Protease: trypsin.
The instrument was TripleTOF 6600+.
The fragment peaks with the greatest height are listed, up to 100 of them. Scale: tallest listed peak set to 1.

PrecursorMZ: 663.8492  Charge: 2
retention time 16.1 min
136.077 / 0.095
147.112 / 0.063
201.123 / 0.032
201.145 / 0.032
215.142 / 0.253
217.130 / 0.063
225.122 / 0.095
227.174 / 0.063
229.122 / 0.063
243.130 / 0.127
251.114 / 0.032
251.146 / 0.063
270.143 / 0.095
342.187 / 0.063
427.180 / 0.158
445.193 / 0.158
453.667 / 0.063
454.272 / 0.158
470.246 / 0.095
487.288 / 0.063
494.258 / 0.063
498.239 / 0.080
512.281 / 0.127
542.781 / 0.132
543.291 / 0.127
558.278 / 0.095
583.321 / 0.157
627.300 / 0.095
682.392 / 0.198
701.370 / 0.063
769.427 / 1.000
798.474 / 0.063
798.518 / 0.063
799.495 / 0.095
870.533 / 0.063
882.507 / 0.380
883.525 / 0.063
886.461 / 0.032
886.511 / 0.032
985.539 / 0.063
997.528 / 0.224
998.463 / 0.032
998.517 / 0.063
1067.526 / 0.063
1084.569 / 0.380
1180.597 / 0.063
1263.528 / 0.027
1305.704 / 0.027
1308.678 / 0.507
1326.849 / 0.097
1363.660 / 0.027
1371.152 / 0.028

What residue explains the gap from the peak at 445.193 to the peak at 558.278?
The gap amounts to 113.085; the matching residue is leucine or isoleucine (L/I) at residue mass 113.084.

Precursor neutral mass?
M = (m/z − 1.00728) × 2 = 1325.684 Da.

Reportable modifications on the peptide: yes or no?
Modifications to report: none.

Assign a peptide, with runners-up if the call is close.
ELSDISVEGHLK 99%

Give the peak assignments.
147.112 -> y1+ +K | 454.272 -> y4+ +GHL | 583.321 -> y5+ +E | 682.392 -> y6+ +V | 769.427 -> y7+ +S | 882.507 -> y8+ +I | 997.528 -> y9+ +D | 1084.569 -> y10+ +S | 542.781 -> y10++ | 243.130 -> b2+ +EL | 445.193 -> b4+ +SD | 558.278 -> b5+ +I | 1180.597 -> b11+ | 1067.526 -> y10-NH3+ | 225.122 -> b2-H2O+ | 427.180 -> b4-H2O+ | 627.300 -> b6-H2O+ | 215.142 -> a2+ | 201.123 -> internal LS

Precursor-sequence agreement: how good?
From the calculated m/z, 663.8486, an error of +0.9 ppm follows.

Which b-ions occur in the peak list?
b2, b4, b5 and b11.

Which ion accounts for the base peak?
m/z 769.427: y7+, the last 7 residues (SVEGHLK), charge 1+.